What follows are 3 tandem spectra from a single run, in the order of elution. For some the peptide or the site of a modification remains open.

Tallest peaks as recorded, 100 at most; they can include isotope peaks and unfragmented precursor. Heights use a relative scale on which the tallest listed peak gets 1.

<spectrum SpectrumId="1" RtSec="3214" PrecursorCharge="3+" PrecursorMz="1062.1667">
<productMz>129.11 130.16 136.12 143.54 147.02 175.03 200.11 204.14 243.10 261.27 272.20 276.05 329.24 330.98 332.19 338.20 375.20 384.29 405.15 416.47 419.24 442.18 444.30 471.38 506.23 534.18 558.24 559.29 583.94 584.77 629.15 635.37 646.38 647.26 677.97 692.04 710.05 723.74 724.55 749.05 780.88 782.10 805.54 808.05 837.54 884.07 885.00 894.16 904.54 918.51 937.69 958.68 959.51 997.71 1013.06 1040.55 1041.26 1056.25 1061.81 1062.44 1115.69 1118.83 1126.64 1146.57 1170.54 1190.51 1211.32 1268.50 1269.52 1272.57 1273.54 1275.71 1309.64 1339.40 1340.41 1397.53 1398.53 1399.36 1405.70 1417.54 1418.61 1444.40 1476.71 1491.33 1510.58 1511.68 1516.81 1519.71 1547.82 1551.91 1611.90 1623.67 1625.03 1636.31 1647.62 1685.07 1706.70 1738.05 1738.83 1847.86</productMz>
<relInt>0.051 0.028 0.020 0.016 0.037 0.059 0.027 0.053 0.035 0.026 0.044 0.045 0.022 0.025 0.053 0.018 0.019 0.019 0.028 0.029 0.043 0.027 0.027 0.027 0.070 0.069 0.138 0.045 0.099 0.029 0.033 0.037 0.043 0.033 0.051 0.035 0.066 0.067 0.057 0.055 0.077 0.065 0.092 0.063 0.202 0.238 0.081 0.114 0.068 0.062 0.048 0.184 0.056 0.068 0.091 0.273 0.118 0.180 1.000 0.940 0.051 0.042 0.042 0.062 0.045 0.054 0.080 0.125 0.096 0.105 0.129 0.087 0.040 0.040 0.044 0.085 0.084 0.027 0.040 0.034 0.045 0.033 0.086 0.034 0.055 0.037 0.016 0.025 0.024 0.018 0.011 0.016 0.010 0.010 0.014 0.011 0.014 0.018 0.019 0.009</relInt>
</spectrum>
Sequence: M[+15.9949]RLEKEIETYHNLLEGGQEDFESSGAGK with an M+1 precursor 85%
Fragment matches: y1-H2O = 129.11, imm. Y = 136.12, y1 = 147.02, y2 = 204.14, a2 = 276.05, y4 = 332.19, y5 = 419.24, y6 = 506.23, y7 = 635.37, b11^2 = 723.74, b12^2 = 780.88, b13^2 or y23^3 = 837.54, b14^2 = 894.16, b15^2 = 958.68, y27^3 or b27^3 = 1013.06, b9 = 1146.57, y12 = 1211.32, y13 = 1268.50, y13 isotope = 1269.52, b10 = 1309.64, b22^2 = 1339.40, y14 = 1397.53, y14 isotope = 1398.53, y15 = 1510.58, y15 isotope = 1511.68, y16 = 1623.67

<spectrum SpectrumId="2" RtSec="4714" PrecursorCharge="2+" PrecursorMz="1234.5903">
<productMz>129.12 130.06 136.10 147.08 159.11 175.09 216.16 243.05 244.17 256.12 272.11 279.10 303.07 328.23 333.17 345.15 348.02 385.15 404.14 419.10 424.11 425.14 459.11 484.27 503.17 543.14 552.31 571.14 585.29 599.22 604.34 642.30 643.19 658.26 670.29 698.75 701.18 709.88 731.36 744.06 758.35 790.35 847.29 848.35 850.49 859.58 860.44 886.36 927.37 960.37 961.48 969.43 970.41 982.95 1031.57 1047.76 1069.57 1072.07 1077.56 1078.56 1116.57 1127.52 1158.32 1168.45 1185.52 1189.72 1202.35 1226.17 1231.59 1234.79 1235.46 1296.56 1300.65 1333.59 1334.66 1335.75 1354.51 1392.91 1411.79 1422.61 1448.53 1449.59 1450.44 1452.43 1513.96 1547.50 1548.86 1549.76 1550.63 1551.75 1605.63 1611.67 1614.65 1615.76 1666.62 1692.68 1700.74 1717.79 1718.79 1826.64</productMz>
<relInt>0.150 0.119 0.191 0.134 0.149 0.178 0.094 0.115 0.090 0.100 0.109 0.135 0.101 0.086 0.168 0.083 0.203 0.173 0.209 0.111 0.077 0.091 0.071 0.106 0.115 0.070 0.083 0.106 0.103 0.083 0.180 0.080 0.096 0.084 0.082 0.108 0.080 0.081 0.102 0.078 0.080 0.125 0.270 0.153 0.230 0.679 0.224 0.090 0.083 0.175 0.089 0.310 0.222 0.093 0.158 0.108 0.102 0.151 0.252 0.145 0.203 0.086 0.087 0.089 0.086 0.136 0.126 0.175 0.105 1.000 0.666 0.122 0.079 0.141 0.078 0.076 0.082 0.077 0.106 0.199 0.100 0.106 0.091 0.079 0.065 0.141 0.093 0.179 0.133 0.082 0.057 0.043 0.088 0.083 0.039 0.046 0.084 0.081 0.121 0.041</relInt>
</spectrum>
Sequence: TGRYDSAPATDGSGTALGWTVAWK 99%
Fragment matches: y1-H2O = 129.12, imm. Y = 136.10, y1 = 147.08, y2 = 333.17, y3 = 404.14, y4 = 503.17, y5 = 604.34, y6 = 790.35, y7 = 847.29, b8 = 848.35, y17-H2O^2 = 850.49, y17^2 = 859.58, y8 = 960.37, y8 isotope = 961.48, y9 = 1031.57, y21^2 = 1077.56, y11 = 1189.72, y13 = 1333.59, y13 isotope = 1334.66, y15 = 1549.76, y15 isotope = 1550.63, y17 = 1717.79

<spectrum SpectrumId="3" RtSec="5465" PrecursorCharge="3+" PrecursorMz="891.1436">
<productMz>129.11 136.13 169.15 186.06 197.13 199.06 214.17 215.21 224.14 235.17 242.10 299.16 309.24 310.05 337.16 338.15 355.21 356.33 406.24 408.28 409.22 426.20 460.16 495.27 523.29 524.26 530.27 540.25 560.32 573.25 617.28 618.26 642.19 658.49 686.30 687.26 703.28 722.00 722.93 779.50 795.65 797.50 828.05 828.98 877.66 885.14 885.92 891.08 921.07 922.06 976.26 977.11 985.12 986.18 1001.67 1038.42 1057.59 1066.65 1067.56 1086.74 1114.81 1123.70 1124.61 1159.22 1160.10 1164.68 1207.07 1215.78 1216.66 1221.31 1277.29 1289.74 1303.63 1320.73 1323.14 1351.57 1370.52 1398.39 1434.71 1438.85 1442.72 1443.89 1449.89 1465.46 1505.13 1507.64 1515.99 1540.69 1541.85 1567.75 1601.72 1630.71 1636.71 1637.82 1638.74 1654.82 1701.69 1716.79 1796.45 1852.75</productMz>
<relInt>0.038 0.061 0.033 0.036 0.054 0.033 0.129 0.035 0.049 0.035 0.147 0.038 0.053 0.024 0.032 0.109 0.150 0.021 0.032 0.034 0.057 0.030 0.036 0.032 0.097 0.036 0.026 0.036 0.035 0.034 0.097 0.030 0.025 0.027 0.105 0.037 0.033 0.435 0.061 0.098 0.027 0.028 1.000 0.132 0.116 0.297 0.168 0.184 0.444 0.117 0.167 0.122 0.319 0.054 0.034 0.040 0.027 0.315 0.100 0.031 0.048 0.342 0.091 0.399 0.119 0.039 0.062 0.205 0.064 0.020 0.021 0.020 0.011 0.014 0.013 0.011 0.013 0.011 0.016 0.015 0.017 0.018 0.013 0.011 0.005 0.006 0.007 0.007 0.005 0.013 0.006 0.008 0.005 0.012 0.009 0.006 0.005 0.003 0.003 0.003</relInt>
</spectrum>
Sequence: QLLANYQSVPN[+0.9840]NLISAIVDANRTR 75% or QLLANYQSVPNNLISAIVDAN[+0.9840]RTR 10%
The doubt is over which residue is modified.
Fragment matches, assuming the first: imm. Y = 136.13, a2 = 214.17, b2-H2O = 224.14, b2 = 242.10, y5^2 = 309.24, b3-H2O = 337.16, b3-NH3 = 338.15, b3 = 355.21, b3 isotope = 356.33, b4-H2O = 408.28, b4-NH3 = 409.22, b4 = 426.20, b5-NH3 = 523.29, b5-NH3 isotope = 524.26, b5 = 540.25, y5 = 617.28, y5 isotope = 618.26, b6-NH3 = 686.30, b6-NH3 isotope = 687.26, b6 = 703.28, y13^2 = 722.00, y14^2 = 779.50, y15^2 = 828.05, y16^2 = 877.66, precursor-H2O^3 = 885.14, y17^2 or b17^2 = 921.07, y18-H2O^2 = 976.26, y18^2 = 985.12, y19-H2O^2 = 1057.59, y19^2 = 1066.65, y20^2 = 1123.70, y21^2 = 1159.22, y11 or y22^2 = 1215.78

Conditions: Cleavage enzyme: trypsin. Spectra were acquired by HCD fragmentation; the instrument was Orbitrap Fusion. Fragment tolerance: 0.5 m/z.